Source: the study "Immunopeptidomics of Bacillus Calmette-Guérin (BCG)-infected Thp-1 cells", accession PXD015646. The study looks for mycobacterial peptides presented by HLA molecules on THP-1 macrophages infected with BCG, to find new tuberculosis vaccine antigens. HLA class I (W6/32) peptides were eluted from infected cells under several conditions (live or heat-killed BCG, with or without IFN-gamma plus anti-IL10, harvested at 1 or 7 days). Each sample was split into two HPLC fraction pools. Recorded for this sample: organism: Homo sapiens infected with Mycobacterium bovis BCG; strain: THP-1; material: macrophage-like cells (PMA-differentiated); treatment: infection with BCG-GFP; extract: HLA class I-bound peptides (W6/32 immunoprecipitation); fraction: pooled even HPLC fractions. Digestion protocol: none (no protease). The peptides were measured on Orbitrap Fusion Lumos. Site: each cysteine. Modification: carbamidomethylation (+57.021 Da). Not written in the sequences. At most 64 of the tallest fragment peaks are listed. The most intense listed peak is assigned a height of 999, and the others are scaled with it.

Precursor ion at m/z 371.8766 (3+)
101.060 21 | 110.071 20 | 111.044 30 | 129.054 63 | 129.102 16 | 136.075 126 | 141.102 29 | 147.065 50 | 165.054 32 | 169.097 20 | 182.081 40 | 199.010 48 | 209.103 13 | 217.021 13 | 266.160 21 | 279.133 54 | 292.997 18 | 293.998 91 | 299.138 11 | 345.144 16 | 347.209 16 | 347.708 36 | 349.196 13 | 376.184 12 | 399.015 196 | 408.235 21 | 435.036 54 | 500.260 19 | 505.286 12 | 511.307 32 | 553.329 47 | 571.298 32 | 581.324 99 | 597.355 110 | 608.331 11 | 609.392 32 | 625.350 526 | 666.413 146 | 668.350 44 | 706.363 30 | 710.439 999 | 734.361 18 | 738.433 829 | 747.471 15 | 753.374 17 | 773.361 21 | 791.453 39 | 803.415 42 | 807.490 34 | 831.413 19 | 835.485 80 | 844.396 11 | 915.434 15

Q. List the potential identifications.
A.
* TPRRNIPPY	almost certain

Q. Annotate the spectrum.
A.
- a6, 710.439
- b6, 738.433
- b5, 625.350
- imm(Y), 136.075
- a5, 597.355
- b7, 835.485
- y2, 279.133
- y1, 182.081
- a7, 807.490
- b4, 511.307
- y3, 376.184

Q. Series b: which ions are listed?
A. b4, b5, b6 and b7.

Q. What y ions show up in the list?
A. y1, y2 and y3.

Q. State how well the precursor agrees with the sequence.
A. Taking 371.8770 as the calculated m/z, the error equals -1.0 ppm.

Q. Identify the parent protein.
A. X-ray repair cross-complementing protein 6 (XRCC6, P12956, Homo sapiens), residues 401 to 409.